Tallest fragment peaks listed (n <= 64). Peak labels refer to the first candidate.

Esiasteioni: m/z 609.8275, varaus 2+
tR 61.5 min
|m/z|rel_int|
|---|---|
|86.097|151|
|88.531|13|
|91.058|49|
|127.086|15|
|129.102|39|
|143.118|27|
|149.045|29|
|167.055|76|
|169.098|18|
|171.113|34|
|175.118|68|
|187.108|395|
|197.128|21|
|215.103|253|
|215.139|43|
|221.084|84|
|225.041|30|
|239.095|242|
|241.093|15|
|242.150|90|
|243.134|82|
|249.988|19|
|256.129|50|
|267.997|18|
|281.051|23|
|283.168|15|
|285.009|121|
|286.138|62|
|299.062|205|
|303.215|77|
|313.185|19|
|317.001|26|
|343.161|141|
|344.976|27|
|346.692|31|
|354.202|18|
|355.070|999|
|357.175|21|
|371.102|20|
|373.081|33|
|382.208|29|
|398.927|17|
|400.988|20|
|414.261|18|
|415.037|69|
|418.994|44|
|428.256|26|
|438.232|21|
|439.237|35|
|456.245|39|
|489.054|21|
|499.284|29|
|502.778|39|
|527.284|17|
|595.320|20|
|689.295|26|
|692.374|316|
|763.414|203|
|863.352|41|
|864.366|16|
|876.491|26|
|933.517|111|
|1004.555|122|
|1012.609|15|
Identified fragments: y1 175.12, y2 303.22, y4 595.32, y5 692.37, y5²⁺ 346.69, y6 763.41, y6²⁺ 382.21, y7 876.49, y8 933.52, y9 1004.56, y9²⁺ 502.78, b2 215.10, b3 286.14, b4 343.16, b5 456.25, b6 527.28, b5-H2O 438.23, a2 187.11, internal VA-CO 143.12, internal AP 169.10, internal VA 171.11, internal AGL 242.15, internal AGLA 313.19, imm(L/I) 86.10
Peptide call: DVAGLAPYEKR
Confidence: confident
Calculated monoisotopic mass: 1217.6404 Da
Precursor error: +0.0 ppm
Share of listed intensity explained: 46%
Protein match: 60S ribosomal protein L36 (CHLRE_12g484050v5, A8JHU2)
Organism: Chlamydomonas reinhardtii
Order not shown by the fragments: D1-V2, Y8-E9

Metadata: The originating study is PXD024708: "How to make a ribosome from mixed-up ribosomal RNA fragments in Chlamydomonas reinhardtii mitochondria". The sample was sourced from Chlamydomonas reinhardtii. Proteins were subjected to digestion with trypsin. The mass spectrometer was Q Exactive.